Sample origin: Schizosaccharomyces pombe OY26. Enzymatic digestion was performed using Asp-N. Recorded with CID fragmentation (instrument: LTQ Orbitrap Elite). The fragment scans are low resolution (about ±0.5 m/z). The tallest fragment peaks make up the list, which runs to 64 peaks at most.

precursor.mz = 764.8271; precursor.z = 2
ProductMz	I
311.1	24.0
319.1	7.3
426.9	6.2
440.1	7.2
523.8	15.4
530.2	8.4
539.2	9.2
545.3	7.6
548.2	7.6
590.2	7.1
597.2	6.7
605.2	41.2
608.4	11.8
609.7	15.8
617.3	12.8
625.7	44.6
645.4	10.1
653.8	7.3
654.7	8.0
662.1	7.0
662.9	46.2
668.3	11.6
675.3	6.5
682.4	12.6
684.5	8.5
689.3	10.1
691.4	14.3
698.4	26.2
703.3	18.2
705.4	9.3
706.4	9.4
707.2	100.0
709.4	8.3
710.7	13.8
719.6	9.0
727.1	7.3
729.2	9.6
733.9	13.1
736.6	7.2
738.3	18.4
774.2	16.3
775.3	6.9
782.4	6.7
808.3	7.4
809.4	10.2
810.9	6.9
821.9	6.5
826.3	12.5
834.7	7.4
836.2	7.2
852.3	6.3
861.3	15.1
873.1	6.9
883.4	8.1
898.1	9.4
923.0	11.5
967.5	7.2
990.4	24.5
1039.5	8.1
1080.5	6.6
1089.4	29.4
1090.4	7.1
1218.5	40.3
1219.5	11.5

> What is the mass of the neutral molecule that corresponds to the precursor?
Taking the proton mass 1.00728 off the m/z and then multiplying by 2 gives 1527.640 Da.

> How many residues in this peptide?
The peptide is 13 residues long.

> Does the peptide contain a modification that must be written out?
No modifications to list.

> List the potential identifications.
  DEAKQMASEVEYE (0.99)

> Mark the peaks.
707.2 → y12++
1218.5 → b11
1089.4 → b10
698.4 → y12-H2O++
990.4 → b9
311.1 → y2
703.3 → b6
774.2 → b7
609.7 → b11++
861.3 → b8
691.4 → b12++
826.3 → y7
668.3 → y5
1219.5 → b11 isotope
539.2 → y4
545.3 → b10++
808.3 → y7-H2O
440.1 → y3
1090.4 → b10 isotope
775.3 → b7 isotope
675.3 → a6